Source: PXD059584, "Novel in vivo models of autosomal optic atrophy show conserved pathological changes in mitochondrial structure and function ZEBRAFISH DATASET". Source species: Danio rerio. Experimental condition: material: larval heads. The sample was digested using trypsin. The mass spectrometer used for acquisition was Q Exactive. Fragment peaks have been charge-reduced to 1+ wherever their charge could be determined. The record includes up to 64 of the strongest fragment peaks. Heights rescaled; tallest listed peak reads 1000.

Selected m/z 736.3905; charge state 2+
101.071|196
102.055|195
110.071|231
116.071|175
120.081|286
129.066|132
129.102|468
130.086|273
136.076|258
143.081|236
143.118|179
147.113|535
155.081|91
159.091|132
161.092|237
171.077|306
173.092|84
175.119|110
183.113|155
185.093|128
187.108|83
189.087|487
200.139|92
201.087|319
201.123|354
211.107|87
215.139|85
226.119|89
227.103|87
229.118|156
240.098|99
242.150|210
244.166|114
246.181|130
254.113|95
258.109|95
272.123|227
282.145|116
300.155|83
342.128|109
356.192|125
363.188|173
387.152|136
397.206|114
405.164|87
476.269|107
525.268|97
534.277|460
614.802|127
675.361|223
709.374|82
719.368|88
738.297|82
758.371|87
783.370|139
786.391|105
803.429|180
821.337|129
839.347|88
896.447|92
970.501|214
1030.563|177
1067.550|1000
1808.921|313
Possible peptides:
#1 AELQNLQAQISEK (confidence 99%)
Modifications: none | Formula: C62H106N18O23 | Mass error: -0.9 ppm | Intensity explained: 25% | Protein match: Kinectin 1 (ktn1, E7F049) | Protein positions: 709-721 | Organism: Danio rerio
Annotated peaks: y1 (147.113); y1-H2O (129.102); b2 (201.087); y1-NH3 (130.086); y6 (675.361); Imm-Q (101.071); Imm-E (102.055); y7 (803.429); y9 (1030.563); y3 (363.188); y4 (476.269); y7-NH3 (786.391); a2 (173.092)